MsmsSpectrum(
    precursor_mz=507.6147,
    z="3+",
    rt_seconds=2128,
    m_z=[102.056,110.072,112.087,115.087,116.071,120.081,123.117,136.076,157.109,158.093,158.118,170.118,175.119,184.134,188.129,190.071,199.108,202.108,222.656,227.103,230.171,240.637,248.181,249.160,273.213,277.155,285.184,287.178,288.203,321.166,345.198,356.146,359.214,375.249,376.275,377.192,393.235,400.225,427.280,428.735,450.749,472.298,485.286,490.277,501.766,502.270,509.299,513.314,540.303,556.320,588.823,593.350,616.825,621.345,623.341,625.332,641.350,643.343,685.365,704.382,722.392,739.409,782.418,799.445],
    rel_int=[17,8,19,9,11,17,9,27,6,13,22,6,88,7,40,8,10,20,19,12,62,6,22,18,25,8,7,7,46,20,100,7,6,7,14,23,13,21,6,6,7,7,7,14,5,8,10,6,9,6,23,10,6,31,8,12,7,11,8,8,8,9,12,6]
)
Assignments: y1 +R at 175.119, y3²⁺ +LR at 222.656, y4²⁺ +E at 287.178, y6 +PE at 799.445, y6²⁺ at 400.225, y7²⁺ +T at 450.749, y9²⁺ +YI at 588.823, b1 +(+229.16)-N(+0.98) at 345.198, b3 +YI at 621.345, b4 +T at 722.392, y1-H2O at 157.109, y1-NH3 at 158.093, y3-NH3 at 427.280, y4-NH3 at 556.320, y5-NH3 at 685.365, y6-NH3 at 782.418, b4-H2O at 704.382, a3 at 593.350, int(PEE) at 356.146, int(PEELR) at 625.332, E immonium at 102.056, R-NH3 immonium at 112.087, Y immonium at 136.076, intact tag at 230.171
Assignment: (+229.16)-N(+0.98)YITPEELRR
Estimated probability: 99%
Modified residues: a TMT 6/10/11-plex tag on the N-terminus and deamidation on N1; Formula: C64[13C]4H110N17[15N]O21; Calculated mass: 1519.8197 Da; Matched intensity: 51%; Backbone bonds with an ion: 6 of 9; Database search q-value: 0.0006; Order taken from the database: Y2-I3, P5-E6, L8-R9

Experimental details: Source species: Mus musculus. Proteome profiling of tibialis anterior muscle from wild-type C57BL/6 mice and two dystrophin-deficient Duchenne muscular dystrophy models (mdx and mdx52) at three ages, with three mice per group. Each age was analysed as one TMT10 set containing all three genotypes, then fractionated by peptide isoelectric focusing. The sample: strain: C57BL/6 background; material: tibialis anterior muscle; health: mixed: healthy and Duchenne muscular dystrophy models; time: 16 weeks of age; multiplexed genotypes: wild type, mdx, mdx52 (3 mice each); fraction: IEF fraction 43. Proteins were cut into peptides with trypsin. Precursors were fragmented using HCD; instrument: Q Exactive.